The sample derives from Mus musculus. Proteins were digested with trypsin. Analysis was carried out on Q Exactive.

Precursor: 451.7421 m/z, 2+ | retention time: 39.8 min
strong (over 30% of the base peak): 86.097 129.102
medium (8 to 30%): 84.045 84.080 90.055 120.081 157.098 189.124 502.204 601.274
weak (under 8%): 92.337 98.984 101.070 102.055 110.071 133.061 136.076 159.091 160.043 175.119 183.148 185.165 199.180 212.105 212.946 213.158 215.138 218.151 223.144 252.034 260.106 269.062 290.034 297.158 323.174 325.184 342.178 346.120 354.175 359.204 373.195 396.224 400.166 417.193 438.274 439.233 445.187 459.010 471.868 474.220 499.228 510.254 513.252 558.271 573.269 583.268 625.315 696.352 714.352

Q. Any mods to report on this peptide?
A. Yes: carbamidomethylation on C6.

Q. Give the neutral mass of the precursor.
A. 901.470 Da [(m/z − 1.00728) × 2].

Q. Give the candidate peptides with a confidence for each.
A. GVGGAC(+57.02)VLVA - 99%

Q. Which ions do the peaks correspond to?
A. {"90.055": "y1", "189.124": "y2", "157.098": "b2", "342.178": "b5", "502.204": "b6", "601.274": "b7", "714.352": "b8", "583.268": "b7-H2O", "696.352": "b8-H2O", "129.102": "a2", "185.165": "int VL-CO", "213.158": "int VL", "260.106": "int C(+57.02)V", "86.097": "imm(L/I)"}

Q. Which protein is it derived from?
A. Large ribosomal subunit protein uL15 (Rpl27a, P14115), residues 139 to 148.

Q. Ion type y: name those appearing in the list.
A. y1 and y2.